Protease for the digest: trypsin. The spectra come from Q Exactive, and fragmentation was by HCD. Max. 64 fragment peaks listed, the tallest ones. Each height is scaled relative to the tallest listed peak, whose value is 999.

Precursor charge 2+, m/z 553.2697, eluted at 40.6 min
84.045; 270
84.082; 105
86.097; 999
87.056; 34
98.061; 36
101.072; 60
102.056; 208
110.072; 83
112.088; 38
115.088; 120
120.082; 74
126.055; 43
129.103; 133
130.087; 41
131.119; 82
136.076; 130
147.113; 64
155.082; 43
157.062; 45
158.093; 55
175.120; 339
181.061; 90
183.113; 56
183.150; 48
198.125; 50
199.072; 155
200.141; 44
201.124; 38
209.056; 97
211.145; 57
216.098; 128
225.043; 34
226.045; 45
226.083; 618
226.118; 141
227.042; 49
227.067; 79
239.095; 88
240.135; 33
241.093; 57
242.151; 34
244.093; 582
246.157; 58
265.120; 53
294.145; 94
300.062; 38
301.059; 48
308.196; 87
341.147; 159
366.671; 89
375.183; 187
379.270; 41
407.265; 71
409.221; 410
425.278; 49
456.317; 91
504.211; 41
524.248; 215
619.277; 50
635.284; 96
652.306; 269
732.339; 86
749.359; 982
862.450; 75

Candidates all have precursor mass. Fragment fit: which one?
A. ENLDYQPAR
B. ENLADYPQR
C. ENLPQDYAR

C.

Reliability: firm
Assignments: 86.097 is immonium L/I, 749.359 is y6, 226.083 is b2-18, 244.093 is b2, 409.221 is y3, 175.120 is y1, 84.045 is immonium E-18, 652.306 is y5, 524.248 is y4, 102.056 is a1, 375.183 is y6^2+, 341.147 is int(PQD), 226.118 is int(PQ), 136.076 is immonium Y, 216.098 is a2, 635.284 is y5-17, 366.671 is y6-17^2+, 732.339 is y6-17, 227.067 is b2-17, 862.450 is y7, 101.072 is immonium Q, 246.157 is y2, 211.145 is int(LP), 158.093 is y1-17, 198.125 is int(PQ-28), 183.150 is int(LP-28), 504.211 is int(PQDY), 112.088 is immonium R-17, 87.056 is immonium N